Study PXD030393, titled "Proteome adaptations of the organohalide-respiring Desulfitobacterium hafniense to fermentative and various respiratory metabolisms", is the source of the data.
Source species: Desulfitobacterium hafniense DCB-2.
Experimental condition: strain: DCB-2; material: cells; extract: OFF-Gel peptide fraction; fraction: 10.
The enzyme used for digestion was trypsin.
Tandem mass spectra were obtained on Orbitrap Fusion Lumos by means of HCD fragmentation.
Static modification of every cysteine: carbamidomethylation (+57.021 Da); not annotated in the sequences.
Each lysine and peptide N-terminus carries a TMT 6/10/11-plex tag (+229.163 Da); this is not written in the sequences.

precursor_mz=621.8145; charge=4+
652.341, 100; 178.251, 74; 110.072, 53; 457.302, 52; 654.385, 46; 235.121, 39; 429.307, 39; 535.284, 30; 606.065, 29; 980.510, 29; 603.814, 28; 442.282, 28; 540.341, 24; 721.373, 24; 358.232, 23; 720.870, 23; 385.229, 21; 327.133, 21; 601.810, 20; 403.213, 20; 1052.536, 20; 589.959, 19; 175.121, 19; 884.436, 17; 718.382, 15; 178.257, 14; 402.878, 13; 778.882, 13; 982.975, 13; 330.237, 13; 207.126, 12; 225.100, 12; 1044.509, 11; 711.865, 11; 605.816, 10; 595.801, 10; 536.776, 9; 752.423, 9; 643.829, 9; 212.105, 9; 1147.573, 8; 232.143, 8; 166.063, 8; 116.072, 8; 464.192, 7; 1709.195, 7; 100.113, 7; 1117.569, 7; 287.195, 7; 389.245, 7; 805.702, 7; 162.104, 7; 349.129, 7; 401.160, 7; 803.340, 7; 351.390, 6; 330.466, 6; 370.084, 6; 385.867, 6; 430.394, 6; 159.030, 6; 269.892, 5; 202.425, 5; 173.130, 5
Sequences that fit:
- GAVM(ox)NPNDHPHGGGEGRNPIGR (confidence 0.99)
Theoretical neutral mass: 2483.2039 Da
Bonds covered: 12 of 21
Protein match: Large ribosomal subunit protein uL2 (rplB, B8G1W9)
Ions assigned: 110.072: immonium H | 175.121: y(1)+ | 207.126: internal-HP-CO | 212.105: internal-NP | 232.143: y(2)+ | 235.121: internal-HP | 287.195: b(1)+ | 327.133: internal-PND | 330.237: a(2)+ | 358.232: b(2)+ | 385.229: y(7)++ | 402.878: y(12)+++ | 429.307: a(3)+ | 442.282: y(4)+ | 457.302: b(3)+ | 464.192: internal-PNDH | 535.284: y(11)++ | 540.341: b(4)-CH4SO+ | 603.814: y(12)++ | 605.816: precursor-CH4SO++++ | 606.065: precursor-CH4SO++++ isotope | 643.829: y(13)-NH3++ | 652.341: y(13)++ | 654.385: b(5)-CH4SO+ | 711.865: y(14)-H2O++ | 718.382: b(5)+ | 720.870: y(14)++ | 721.373: y(14)++ isotope | 752.423: y(7)-NH3+ | 980.510: b(8)-CH4SO+ | 1044.509: b(8)+ | 1052.536: y(11)-NH3+ | 1117.569: b(9)-CH4SO+